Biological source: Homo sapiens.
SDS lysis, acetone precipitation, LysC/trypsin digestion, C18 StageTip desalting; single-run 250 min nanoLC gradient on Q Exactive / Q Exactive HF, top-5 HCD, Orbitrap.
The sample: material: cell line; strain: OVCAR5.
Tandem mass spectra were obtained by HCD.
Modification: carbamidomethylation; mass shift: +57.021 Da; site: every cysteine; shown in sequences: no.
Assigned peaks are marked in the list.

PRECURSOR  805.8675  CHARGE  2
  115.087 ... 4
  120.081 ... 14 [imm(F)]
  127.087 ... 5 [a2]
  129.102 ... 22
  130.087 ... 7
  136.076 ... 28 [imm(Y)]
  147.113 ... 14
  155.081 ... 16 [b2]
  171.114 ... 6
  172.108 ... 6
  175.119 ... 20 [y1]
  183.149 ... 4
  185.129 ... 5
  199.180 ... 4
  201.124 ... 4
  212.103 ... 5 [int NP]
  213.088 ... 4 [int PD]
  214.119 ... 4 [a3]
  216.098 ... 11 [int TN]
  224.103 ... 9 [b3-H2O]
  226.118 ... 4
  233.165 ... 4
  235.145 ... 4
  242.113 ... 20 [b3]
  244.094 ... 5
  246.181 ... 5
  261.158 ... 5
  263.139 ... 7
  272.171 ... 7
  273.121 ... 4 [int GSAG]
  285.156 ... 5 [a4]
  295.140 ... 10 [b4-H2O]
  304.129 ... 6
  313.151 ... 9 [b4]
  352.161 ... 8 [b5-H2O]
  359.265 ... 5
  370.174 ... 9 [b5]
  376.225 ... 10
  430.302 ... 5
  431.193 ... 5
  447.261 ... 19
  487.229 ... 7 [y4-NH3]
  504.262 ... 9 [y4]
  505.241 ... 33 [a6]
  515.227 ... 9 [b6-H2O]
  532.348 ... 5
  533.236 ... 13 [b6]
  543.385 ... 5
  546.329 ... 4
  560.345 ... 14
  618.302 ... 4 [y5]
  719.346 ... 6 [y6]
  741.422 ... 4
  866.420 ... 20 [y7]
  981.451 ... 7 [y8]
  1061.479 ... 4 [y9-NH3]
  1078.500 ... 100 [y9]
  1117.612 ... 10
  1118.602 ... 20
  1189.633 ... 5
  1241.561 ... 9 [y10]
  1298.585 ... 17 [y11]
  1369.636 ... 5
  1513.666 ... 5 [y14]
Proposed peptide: PGSAGYPDFTNPTMR - firm, 99%
Mods: none
Calculated mass: 1609.7195 Da
Mass error: +0.6 ppm
Explained intensity: 64%
Bonds covered: 12 of 14
From protein: Neutral alpha-glucosidase AB (GANAB, Q14697)
Position in protein: 504-518
Protein's organism: Homo sapiens
Precursor neutral mass: 1609.720 Da
Residues whose order the peaks leave open: P12-M14